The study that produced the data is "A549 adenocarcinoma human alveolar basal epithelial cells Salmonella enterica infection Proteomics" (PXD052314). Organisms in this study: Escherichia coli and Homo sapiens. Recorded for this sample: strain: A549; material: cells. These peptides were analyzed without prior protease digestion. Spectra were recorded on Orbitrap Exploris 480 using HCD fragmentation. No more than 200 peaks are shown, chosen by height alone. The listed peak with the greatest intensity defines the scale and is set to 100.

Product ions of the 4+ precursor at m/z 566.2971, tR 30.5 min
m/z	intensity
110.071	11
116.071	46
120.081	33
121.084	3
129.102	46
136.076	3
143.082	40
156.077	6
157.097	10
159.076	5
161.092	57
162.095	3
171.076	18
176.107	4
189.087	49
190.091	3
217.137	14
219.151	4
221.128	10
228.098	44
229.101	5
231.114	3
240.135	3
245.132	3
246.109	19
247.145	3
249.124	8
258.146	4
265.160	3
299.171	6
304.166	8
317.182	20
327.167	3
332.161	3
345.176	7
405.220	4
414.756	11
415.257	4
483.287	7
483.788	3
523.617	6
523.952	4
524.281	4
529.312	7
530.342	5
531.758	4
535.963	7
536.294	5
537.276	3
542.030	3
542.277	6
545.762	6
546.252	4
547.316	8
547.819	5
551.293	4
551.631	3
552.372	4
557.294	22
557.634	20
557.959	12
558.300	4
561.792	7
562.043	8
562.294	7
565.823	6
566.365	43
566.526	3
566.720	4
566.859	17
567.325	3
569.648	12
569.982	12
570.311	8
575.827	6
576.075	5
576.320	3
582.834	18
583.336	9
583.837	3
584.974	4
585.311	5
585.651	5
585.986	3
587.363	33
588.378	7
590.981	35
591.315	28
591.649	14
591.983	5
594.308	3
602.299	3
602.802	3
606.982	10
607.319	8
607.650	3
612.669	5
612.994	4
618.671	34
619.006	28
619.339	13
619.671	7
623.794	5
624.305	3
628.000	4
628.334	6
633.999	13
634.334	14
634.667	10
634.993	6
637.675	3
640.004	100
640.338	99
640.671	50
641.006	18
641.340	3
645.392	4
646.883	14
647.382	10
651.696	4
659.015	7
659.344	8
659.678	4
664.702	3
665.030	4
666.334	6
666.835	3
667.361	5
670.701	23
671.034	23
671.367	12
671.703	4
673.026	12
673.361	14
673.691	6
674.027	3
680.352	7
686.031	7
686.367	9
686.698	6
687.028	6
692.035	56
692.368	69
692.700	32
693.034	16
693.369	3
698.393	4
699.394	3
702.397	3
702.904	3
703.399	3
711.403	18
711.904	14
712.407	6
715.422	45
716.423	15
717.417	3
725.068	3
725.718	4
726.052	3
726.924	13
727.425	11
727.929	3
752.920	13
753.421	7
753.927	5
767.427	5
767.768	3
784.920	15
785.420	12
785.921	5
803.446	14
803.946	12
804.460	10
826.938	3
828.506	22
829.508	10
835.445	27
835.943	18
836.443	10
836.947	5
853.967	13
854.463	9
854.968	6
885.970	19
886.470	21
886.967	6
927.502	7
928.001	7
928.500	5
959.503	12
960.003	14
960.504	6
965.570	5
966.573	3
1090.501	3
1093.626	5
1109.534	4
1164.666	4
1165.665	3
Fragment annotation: y_5 = 530.34; y_6 +G = 587.36; y_7 +Q = 715.42; y_8 +L = 828.51; y_8^2 = 414.76; y_9 +H = 965.57; y_9^2 = 483.29; y_11 +GA = 1093.63; y_11^2 = 547.32; y_12 +A = 1164.67; y_12^2 = 582.83; y_13^2 +K = 646.88; y_14^2 +E = 711.40; y_15^2 +M[Oxidation] = 784.92; y_15^3 = 523.62; y_16^2 +T = 835.45; y_16^3 = 557.29; y_17^2 +T = 885.97; y_17^3 = 590.98; y_18^2 +F = 959.50; y_18^3 = 640.00; y_19^3 +V = 673.03; y_20^3 +G = 692.04; y_21^3 +T = 725.72; b_2 +ST = 189.09; b_3 +G = 246.11; b_4 +V = 345.18; y_7-17 = 698.39; y_14-18^2 = 702.40; y_15-64^2 = 752.92; y_16-64^2 = 803.45; y_16-17^2 = 826.94; y_17-64^2 = 853.97; y_18-64^2 = 927.50; b_2-18 = 171.08; b_3-18 = 228.10; b_4-18 = 327.17; a_2 = 161.09; a_4 = 317.18; parent-18^4 = 561.79; parent-17^4 = 562.04; int GV-28 = 129.10; int GV = 157.10; int TG = 159.08; int VF-28 = 219.15; int FT-28 = 221.13; int FT-18 = 231.11; int EK-18 = 240.14; int VF = 247.15; int FT = 249.12; int EK = 258.15; int LQG = 299.17; int GVF = 304.17; Imm-H = 110.07; Imm-F = 120.08; Imm-F+i = 121.08; a_2+i = 162.10; b_2+i = 190.09; b_3-18+i = 229.10; y_8^2+i = 415.26; y_9^2+i = 483.79; y_15^3+i = 523.95; y_11^2+i = 547.82; parent-17^4+i = 562.29; y_12^2+i = 583.34; y_12^2+2i = 583.84; y_17^3+i = 591.32; y_17^3+2i = 591.65; y_17^3+3i = 591.98; y_18^3+i = 640.34; y_18^3+2i = 640.67; y_18^3+3i = 641.01; y_13^2+i = 647.38; y_19^3+i = 673.36; y_19^3+2i = 673.69; y_19^3+3i = 674.03; y_20^3+i = 692.37; y_20^3+2i = 692.70; y_20^3+3i = 693.03; y_7-17+i = 699.39; y_14-18^2+i = 702.90; y_14-18^2+2i = 703.40; y_14^2+i = 711.90; y_14^2+2i = 712.41; y_7+i = 716.42; y_21^3+i = 726.05; y_15-64^2+i = 753.42; y_15-64^2+2i = 753.93; y_15^2+i = 785.42; y_15^2+2i = 785.92; y_16-64^2+i = 803.95; y_8+i = 829.51; y_16^2+i = 835.94; y_16^2+2i = 836.44; y_16^2+3i = 836.95; y_17-64^2+i = 854.46; y_17-64^2+2i = 854.97; y_17^2+i = 886.47; y_17^2+2i = 886.97; y_18-64^2+i = 928.00; y_18-64^2+2i = 928.50; y_18^2+i = 960.00; y_18^2+2i = 960.50; y_9+i = 966.57; y_12+i = 1165.67
First choice: STGVFTTM[Oxidation]EKAGAHLQGGAKRV
Chance of being right: 0.99
Competing matches: n/a
Modifications: oxidation on M8 | Molecular formula: C96H160N30O31S | Theoretical neutral mass: 2261.1586 Da | Mass error: +0.3 ppm | Explained intensity: 67% | Bond coverage: 16 of 21 | Source protein: Glyceraldehyde-3-phosphate dehydrogenase (GAPDH, P04406) | Protein's organism: Homo sapiens | Order taken from the database: G12-A13, G18-V22